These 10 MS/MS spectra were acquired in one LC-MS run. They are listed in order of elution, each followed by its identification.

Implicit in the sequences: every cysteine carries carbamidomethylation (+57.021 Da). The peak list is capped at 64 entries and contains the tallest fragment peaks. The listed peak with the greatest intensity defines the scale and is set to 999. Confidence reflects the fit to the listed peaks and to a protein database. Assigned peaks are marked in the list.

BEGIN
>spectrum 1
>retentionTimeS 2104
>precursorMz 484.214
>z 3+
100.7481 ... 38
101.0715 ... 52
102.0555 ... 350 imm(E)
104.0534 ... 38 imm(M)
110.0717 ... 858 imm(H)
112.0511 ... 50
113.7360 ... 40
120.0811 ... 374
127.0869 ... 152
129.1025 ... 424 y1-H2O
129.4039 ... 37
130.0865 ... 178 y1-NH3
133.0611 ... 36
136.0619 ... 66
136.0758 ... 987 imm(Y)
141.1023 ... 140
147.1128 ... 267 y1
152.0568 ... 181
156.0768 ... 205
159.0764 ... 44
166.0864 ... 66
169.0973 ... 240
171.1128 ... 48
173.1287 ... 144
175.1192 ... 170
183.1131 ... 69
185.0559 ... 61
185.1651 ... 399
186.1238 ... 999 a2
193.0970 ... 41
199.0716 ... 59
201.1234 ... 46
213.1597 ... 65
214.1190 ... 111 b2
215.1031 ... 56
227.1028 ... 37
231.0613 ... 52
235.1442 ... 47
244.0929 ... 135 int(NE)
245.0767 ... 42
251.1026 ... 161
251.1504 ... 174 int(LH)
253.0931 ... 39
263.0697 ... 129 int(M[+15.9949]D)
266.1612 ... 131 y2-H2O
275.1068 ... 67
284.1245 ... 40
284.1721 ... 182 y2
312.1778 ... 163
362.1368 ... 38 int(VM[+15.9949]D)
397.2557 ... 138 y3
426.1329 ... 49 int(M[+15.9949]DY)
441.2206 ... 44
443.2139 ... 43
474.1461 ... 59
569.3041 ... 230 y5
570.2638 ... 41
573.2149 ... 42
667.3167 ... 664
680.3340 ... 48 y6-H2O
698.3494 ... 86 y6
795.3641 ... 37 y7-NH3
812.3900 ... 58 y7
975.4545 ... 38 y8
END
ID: NVM[+15.9949]DYNEGDLHK, very strong

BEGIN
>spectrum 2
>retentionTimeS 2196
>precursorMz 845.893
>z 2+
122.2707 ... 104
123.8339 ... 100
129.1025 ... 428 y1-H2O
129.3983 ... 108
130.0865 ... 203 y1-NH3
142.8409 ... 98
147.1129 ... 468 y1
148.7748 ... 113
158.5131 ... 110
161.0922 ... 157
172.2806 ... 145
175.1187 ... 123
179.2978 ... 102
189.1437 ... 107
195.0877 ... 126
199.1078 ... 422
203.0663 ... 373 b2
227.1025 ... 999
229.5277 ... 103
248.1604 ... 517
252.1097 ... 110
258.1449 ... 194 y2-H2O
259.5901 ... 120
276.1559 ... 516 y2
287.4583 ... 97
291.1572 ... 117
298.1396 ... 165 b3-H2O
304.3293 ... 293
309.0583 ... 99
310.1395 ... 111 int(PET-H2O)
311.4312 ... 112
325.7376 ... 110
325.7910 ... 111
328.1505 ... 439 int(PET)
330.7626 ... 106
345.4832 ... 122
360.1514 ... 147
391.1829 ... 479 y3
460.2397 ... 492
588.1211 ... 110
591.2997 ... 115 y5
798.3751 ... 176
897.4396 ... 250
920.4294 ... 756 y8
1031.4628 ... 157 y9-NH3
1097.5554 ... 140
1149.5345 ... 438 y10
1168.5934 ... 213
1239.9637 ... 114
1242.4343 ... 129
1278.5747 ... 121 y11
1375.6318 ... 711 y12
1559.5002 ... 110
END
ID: DSLPETQSNQTVDEK, very strong

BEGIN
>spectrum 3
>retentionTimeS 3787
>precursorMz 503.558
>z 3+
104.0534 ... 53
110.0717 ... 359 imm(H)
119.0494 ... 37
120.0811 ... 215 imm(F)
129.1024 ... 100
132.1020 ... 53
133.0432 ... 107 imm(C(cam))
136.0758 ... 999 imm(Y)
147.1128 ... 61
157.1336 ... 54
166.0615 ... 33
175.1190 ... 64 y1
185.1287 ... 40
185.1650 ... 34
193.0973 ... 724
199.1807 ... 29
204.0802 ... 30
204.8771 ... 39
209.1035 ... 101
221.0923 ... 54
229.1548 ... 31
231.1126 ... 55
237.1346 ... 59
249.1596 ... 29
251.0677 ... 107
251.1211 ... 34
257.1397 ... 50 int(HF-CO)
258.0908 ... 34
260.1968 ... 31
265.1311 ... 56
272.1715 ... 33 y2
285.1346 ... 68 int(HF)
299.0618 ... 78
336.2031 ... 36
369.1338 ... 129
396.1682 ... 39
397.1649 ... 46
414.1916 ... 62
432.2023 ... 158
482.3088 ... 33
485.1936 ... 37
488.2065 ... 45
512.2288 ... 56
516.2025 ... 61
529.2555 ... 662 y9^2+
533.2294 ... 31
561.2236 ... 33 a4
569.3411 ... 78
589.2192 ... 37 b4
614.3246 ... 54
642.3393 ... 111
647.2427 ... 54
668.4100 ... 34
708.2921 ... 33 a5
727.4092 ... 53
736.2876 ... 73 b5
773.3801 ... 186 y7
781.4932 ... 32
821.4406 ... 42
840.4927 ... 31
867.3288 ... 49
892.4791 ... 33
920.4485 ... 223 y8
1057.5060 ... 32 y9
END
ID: YCQHFDAVSEPR, strong

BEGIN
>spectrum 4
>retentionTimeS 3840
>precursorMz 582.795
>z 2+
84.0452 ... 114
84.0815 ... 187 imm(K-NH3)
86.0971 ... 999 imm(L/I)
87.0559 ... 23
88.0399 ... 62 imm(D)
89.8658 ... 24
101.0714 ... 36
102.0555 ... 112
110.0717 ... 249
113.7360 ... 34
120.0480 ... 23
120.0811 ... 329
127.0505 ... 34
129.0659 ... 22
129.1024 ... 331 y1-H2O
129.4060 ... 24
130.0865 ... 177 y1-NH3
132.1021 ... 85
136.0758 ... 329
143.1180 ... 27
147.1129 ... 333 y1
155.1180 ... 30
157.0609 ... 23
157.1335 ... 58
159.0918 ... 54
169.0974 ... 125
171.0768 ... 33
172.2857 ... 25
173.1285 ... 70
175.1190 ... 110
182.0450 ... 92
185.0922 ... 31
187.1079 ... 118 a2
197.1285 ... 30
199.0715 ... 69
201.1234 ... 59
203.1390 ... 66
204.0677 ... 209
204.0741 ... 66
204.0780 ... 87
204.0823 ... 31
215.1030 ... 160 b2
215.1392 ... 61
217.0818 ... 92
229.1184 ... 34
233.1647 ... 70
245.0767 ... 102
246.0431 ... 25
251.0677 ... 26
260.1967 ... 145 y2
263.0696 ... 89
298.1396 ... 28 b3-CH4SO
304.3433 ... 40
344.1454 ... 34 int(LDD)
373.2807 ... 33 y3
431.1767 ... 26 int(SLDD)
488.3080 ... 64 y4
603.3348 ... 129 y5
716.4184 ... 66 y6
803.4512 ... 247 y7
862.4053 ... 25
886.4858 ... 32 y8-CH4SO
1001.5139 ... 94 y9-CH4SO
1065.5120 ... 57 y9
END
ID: VDM[+15.9949]SLDDIIK, very strong

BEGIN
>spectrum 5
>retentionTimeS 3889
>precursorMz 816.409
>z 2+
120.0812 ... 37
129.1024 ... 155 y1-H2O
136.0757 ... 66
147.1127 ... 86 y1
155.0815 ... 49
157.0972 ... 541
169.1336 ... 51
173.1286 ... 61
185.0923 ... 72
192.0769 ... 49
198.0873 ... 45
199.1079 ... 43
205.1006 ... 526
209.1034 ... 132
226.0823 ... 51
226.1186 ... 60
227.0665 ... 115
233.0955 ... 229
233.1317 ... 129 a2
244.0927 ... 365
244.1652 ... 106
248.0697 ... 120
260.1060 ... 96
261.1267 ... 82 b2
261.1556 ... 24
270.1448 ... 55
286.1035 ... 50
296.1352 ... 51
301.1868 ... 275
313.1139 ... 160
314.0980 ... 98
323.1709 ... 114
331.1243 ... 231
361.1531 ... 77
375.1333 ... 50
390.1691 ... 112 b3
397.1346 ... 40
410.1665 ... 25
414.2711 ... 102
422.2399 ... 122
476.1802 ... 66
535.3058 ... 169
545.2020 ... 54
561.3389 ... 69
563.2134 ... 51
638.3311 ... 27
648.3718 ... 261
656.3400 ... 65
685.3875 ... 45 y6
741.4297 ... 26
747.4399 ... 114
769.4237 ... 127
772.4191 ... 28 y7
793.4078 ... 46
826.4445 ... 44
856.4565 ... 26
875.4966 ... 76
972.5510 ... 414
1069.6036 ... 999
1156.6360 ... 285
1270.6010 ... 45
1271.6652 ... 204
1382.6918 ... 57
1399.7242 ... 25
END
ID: M[+15.9949]IEVEEISPVNEVK, strong

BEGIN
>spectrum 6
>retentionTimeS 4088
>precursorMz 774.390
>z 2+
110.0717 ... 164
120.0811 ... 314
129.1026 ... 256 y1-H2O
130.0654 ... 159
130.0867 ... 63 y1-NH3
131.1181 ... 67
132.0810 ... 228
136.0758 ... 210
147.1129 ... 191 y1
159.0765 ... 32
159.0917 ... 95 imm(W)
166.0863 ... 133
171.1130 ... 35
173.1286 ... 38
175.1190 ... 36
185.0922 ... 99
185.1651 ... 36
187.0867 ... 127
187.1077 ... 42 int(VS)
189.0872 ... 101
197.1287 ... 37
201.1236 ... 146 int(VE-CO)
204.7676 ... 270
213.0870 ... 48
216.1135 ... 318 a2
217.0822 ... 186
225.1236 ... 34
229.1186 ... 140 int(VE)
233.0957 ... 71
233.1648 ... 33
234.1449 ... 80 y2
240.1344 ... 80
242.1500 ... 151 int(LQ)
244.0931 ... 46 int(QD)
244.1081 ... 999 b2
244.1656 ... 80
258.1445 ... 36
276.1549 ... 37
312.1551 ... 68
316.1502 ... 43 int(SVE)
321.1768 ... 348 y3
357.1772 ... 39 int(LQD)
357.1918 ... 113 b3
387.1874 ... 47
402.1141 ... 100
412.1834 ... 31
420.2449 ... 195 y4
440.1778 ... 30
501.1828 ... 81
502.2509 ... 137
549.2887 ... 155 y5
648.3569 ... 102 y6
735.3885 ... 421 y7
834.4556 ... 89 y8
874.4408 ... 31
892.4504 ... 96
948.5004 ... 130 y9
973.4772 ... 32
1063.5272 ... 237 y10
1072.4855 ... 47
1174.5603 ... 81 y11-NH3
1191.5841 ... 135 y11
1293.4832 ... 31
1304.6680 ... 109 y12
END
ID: GWLQDNVSVEVSSK, very strong

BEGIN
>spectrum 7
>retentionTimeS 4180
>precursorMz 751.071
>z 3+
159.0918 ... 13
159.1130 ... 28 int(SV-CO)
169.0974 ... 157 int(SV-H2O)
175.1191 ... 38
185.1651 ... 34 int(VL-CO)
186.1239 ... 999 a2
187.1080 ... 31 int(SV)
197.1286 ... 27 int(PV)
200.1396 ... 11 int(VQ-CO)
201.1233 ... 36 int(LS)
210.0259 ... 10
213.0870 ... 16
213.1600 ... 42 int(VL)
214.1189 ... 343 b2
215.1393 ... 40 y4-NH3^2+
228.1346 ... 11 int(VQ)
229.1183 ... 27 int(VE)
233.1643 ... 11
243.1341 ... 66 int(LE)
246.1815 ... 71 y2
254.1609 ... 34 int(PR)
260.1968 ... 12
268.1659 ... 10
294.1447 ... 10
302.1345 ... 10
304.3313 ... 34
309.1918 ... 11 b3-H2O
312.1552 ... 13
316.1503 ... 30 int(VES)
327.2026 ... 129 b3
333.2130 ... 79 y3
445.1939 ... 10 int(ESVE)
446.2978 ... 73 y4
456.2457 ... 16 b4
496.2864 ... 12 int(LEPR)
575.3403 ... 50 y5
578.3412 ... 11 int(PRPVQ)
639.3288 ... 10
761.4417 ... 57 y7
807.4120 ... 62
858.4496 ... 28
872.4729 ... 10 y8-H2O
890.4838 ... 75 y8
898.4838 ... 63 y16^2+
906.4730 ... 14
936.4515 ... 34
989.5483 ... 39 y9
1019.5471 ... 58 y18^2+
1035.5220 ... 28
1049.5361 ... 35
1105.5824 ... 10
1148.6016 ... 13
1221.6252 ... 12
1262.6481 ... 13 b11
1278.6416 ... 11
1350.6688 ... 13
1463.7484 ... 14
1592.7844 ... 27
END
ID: NVLEPRPVQNDVESVELSVK, very strong

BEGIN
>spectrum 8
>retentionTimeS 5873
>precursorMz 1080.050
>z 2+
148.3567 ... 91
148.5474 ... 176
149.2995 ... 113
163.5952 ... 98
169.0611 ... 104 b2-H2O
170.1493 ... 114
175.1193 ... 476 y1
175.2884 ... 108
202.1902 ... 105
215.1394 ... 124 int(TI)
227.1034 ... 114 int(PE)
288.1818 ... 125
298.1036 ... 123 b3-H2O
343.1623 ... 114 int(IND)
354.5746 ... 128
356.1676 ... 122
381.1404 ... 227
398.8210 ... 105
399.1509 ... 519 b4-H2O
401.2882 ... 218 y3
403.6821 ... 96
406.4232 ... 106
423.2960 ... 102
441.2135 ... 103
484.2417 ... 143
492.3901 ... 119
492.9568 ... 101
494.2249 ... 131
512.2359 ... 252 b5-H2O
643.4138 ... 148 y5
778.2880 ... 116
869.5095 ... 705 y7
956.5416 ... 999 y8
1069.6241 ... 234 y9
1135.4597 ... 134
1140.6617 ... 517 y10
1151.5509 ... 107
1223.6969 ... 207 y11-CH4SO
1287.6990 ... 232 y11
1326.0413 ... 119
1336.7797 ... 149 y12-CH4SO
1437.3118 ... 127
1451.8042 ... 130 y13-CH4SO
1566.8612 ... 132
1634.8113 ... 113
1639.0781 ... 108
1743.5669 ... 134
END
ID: EGETINDLM[+15.9949]ALSPEEILLR, strong

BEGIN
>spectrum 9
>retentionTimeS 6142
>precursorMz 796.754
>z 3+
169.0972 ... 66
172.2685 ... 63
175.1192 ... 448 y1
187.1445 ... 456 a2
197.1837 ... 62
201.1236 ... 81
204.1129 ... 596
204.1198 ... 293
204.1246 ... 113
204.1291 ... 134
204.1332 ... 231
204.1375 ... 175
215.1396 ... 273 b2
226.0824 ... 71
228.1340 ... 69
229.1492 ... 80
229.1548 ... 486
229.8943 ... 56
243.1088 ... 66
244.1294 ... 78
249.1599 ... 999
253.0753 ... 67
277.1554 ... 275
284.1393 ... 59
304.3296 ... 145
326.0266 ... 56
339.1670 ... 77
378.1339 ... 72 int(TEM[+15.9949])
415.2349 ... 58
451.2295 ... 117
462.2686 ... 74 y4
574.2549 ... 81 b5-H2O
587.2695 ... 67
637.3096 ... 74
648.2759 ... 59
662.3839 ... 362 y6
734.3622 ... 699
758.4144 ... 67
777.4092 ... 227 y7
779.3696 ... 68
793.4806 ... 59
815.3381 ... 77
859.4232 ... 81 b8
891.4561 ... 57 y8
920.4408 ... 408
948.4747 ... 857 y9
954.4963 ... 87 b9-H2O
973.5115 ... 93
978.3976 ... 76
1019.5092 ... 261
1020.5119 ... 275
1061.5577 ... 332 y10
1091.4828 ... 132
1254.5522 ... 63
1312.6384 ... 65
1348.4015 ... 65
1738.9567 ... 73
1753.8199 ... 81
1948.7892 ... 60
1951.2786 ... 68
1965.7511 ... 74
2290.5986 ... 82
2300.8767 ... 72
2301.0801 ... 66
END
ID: TITEM[+15.9949]LPGILNQLGNDSLSSLR, strong

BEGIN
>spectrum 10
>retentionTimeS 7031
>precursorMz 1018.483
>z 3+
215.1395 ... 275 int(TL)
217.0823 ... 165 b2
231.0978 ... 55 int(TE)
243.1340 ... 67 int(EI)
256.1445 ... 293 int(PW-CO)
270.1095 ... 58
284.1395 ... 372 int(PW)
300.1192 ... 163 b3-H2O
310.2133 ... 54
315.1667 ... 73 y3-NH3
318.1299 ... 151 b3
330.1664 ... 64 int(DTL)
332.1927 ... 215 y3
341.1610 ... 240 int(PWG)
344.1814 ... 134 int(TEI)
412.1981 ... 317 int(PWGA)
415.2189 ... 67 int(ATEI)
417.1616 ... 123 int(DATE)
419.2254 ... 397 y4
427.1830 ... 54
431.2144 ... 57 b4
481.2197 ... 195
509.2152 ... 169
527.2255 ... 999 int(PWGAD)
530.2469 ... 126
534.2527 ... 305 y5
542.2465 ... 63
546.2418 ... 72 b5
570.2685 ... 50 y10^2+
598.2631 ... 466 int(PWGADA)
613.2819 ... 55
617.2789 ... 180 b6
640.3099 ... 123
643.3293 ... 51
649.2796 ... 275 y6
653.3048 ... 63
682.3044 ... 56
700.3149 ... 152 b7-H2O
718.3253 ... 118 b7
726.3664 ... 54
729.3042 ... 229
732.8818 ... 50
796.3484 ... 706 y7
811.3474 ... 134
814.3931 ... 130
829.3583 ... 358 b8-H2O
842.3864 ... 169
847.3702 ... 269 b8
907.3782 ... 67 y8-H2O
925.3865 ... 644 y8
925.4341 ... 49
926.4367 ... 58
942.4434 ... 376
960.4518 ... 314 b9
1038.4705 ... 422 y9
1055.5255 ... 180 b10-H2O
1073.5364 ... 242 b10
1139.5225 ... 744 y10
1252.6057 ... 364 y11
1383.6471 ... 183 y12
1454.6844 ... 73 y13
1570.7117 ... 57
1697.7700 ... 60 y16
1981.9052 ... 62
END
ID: TDTLDATEIIPWGADAMITLEFDDSQGK, very strong

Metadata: Digestion of the proteins employed trypsin. Acquisition instrument: Q Exactive.